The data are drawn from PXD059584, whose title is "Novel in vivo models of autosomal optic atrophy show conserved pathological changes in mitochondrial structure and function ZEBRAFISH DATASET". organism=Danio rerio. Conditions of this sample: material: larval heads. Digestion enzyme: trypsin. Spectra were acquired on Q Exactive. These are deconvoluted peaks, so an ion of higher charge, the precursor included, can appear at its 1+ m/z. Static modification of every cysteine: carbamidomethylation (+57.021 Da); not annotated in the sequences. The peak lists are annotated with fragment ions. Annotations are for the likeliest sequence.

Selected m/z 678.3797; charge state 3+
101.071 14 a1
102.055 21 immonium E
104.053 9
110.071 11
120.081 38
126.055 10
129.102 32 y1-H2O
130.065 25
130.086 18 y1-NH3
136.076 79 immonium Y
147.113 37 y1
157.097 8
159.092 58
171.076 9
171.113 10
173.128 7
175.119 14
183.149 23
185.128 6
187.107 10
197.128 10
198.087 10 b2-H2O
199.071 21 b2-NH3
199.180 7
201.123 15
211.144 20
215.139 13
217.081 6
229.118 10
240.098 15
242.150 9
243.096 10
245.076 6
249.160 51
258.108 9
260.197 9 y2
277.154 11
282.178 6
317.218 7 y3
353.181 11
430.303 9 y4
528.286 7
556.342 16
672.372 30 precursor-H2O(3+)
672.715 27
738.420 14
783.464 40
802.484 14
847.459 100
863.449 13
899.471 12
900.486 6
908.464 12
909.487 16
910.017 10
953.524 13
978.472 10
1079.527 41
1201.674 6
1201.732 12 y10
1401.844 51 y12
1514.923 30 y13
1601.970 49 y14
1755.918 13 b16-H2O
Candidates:
1. QSSESLSLYLRPLEIGLK, 90%
Precursor mass error: -1.6 ppm; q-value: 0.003; Protein: Nuclear pore complex protein Nup98-Nup96 (nup98, E7F981); Position in protein: 1205-1222; Species: Danio rerio; Observed mass: 2032.117 Da; Order not shown by the fragments: Q1-E4, S7-L8, Y9-E14